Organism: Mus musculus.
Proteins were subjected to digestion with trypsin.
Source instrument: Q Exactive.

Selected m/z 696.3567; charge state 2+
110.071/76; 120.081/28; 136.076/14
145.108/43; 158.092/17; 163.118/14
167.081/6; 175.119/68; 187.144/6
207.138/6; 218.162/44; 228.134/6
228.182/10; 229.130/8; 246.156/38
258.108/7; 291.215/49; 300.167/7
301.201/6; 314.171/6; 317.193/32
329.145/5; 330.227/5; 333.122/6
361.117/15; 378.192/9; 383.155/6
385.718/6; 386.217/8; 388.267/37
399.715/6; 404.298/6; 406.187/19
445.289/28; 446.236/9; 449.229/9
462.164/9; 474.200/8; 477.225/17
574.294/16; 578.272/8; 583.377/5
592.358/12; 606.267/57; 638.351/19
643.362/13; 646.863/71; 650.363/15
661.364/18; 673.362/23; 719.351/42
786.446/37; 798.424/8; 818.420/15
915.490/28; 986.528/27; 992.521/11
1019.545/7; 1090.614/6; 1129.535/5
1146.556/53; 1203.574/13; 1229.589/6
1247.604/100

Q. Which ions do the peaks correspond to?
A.
- 145.108: whole tag
- 158.092: y1-NH3
- 175.119: y1
- 218.162: a1
- 228.134: int VQ
- 229.130: y2-NH3
- 246.156: b1
- 258.108: int QE
- 300.167: y3-NH3
- 314.171: int AEL
- 317.193: y3
- 329.145: int QEA
- 361.117: int C[+57.0215]AE
- 378.192: a2
- 406.187: b2
- 446.236: y4
- 449.229: a3
- 474.200: int C[+57.0215]AEL
- 477.225: b3
- 574.294: y5
- 578.272: a4
- 606.267: b4
- 673.362: y6
- 719.351: b5
- 786.446: y7
- 818.420: b6
- 915.490: y8
- 986.528: y9
- 1129.535: b9-NH3
- 1146.556: b9

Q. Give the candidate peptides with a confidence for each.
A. [+144.1021]-TC[+57.0215]AELVQEAAR (prob. 99%)

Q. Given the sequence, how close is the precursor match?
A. With a calculated m/z of 696.3571, the error comes to -0.6 ppm.

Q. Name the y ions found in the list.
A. y1, y3, y4, y5, y6, y7, y8 and y9.

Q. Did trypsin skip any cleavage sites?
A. There are none.